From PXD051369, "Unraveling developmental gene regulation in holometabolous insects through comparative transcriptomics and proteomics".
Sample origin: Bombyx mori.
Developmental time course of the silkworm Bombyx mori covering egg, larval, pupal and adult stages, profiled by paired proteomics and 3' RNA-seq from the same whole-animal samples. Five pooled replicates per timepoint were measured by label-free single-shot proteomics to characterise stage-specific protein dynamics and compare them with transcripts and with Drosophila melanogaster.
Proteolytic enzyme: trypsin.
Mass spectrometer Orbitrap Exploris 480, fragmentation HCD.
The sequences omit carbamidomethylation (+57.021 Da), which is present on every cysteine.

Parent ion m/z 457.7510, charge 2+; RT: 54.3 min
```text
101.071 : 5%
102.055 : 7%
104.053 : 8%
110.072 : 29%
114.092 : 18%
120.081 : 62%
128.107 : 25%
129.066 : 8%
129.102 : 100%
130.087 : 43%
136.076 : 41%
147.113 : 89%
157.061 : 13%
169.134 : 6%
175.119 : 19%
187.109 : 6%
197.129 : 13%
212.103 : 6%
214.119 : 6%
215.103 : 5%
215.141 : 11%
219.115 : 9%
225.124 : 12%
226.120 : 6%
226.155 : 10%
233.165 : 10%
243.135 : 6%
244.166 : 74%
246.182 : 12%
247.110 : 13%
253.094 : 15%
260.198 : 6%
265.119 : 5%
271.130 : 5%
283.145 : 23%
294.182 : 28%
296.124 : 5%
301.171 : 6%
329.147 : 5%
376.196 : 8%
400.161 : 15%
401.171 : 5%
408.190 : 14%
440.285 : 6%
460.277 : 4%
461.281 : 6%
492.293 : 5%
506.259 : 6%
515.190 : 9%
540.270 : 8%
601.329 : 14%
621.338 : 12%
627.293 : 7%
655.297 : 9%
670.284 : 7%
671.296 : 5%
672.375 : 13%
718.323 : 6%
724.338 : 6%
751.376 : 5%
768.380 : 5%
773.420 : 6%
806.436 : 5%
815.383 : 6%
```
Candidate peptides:
#1 (ac)-VTAPELSR	40%
#2 something unlisted	60%
Identified fragments:
immonium E 102.055
a1 114.092
y1 175.119
a2 215.141
b2-H2O 225.124
b2 243.135
y5++ 301.171
b5 540.270
y5 601.329
y6 672.375
y7 773.420